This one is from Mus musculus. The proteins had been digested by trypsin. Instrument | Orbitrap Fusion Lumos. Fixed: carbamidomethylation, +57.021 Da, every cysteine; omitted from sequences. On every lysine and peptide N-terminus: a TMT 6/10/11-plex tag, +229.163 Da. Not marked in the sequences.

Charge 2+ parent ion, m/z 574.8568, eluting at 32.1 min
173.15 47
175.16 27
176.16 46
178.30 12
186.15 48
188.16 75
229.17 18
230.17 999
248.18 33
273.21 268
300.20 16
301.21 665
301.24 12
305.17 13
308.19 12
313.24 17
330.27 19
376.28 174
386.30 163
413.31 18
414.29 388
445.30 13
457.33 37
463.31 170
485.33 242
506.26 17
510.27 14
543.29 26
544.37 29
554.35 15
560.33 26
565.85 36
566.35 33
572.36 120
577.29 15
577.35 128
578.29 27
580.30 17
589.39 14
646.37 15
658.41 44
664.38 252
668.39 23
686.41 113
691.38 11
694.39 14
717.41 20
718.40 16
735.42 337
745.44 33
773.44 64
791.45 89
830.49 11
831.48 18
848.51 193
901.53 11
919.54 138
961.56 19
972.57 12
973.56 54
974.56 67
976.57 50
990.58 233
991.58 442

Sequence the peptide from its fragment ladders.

Charge 2+ and m/z 574.8568 put the neutral mass of the precursor at 1147.699 Da.

y ladder (C-terminus first), start = water + proton (19.018):
y1 376.28: +357.26 = K(+229.16)
y2 463.31: +87.03 = S
y3 577.35: +114.04 = N
y4 664.38: +87.03 = S
y5 735.42: +71.04 = A
y6 848.51: +113.09 = L/I
Beyond the last y ion, up to the whole peptide (MH+): 300.20 = A with the terminal +229.16

Take a proton (1.007) as the start and read the b series from the N-terminus:
b1 301.21: +300.20 = A with the terminal +229.16
b2 414.29: +113.08 = L/I
b3 485.33: +71.04 = A
b4 572.36: +87.03 = S
b5 686.41: +114.05 = N
b6 773.44: +87.03 = S
End of the b ladder to MH+ - H2O: 357.26 = K(+229.16)

Matched peptide: AIASNSK. Calculated mass: 1147.697 Da. Note that the steps do not separate L from I.

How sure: 0.99
Labelled peaks: 230.17 [intact tag], 273.21 [a1+], 301.21 [b1+], 376.28 [y1+], 386.30 [a2+], 414.29 [b2+], 445.30 [y2-H2O+], 457.33 [a3+], 463.31 [y2+], 485.33 [b3+], 544.37 [a4+], 554.35 [b4-H2O+], 560.33 [y3-NH3+], 565.85 [parent-H2O++], 566.35 [parent-NH3++], 572.36 [b4+], 577.35 [y3+], 646.37 [y4-H2O+], 658.41 [a5+], 664.38 [y4+], 668.39 [b5-H2O+], 686.41 [b5+], 717.41 [y5-H2O+], 718.40 [y5-NH3+], 735.42 [y5+], 745.44 [a6+], 773.44 [b6+], 830.49 [y6-H2O+], 831.48 [y6-NH3+], 848.51 [y6+]